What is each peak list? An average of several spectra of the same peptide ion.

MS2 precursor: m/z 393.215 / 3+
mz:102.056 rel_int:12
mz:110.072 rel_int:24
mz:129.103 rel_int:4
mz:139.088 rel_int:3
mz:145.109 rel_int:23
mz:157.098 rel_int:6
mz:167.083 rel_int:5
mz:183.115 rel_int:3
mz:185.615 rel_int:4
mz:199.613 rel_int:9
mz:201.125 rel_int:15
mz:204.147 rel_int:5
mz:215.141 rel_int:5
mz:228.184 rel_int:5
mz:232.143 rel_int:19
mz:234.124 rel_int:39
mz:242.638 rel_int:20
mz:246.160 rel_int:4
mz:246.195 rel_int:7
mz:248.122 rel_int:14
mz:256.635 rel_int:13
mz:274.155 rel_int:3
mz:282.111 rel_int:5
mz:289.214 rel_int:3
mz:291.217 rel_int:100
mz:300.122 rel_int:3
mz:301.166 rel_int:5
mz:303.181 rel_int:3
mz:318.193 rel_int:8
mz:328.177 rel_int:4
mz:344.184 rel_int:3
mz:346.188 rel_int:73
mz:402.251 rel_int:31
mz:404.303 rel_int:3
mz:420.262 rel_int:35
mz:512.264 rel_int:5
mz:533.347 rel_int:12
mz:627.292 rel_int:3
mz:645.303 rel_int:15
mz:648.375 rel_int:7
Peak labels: imm. E at 102.056 | intact tag at 145.109 | a1 at 204.147 | b1 at 232.143 | int(PSD-H2O) at 282.111 | y1 at 291.217 | int(PSD) at 300.122 | a2 at 318.193 | b2-H2O at 328.177 | b2 at 346.188 | y2-H2O at 402.251 | y2 at 420.262 | b4-H2O at 512.264 | y3 at 533.347 | b5-H2O at 627.292 | b5 at 645.303 | y4 at 648.375
Putative peptide: [iTRAQ4plex]-SNPSDLEK[iTRAQ4plex] [0.99]
Modifications: an iTRAQ 4-plex tag on the N-terminus and an iTRAQ 4-plex tag on K8
Molecular formula: C44[13C]6H84N12[15N]2O18
Calculated monoisotopic mass: 1176.6230 Da
Share of listed intensity explained: 64%
Order not fixed by the main ion series: P3-S4

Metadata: Sample organism: Plasmodium falciparum. Fragmentation | HCD.